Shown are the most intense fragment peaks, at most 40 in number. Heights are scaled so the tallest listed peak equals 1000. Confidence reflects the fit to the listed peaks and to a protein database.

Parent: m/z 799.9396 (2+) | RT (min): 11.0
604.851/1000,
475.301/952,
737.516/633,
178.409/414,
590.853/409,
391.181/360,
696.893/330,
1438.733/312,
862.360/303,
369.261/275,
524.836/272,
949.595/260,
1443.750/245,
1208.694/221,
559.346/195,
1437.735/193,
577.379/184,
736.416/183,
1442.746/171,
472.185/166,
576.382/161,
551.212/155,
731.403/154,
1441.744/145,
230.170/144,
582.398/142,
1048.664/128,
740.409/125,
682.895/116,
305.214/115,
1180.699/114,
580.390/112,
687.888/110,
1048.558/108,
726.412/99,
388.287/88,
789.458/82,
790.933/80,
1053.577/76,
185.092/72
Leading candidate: none found
Observed mass: 1597.865 Da

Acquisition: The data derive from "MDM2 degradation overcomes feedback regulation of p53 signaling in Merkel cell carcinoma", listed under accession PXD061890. The origin of the sample is Homo sapiens. The sample was digested using trypsin. Instrument: Orbitrap Fusion Lumos; fragmentation: HCD.